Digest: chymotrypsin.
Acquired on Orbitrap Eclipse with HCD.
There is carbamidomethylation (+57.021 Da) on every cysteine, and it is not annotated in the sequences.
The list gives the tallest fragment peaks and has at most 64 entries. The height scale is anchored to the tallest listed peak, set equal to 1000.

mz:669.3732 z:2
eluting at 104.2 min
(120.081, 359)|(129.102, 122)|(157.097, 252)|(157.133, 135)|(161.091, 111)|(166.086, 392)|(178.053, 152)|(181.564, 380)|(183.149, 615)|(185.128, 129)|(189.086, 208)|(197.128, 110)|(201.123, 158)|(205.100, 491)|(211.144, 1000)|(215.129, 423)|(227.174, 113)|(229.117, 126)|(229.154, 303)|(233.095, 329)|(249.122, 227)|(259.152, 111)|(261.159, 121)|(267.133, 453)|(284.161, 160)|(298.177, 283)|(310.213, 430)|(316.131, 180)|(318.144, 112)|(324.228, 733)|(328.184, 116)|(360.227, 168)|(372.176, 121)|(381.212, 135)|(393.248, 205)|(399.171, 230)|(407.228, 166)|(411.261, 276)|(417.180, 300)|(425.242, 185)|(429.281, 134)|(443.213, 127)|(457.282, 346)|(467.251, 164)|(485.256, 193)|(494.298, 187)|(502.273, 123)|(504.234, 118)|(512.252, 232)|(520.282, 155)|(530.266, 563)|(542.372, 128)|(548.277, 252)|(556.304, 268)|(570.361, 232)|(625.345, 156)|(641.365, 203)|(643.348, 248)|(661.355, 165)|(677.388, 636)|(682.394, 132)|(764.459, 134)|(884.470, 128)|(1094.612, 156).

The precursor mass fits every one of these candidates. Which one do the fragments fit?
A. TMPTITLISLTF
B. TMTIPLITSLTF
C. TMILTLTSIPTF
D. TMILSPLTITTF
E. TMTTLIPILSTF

Candidate E. b and y ions matched in the spectrum: 4 for A, 4 for B, 3 for C, 4 for D and 7 for E.

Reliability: 99%
Ion assignments: 324.228 internal-LIP; 677.388 y6; 530.266 b5-H2O; 205.100 a2; 267.133 y2; 166.086 y1; 120.081 immonium F; 233.095 b2; 417.180 b4-H2O; 411.261 internal-PILS; 548.277 b5; 643.348 b6-H2O; 249.122 y2-H2O; 316.131 b3-H2O; 661.355 b6; 467.251 y4; 520.282 a5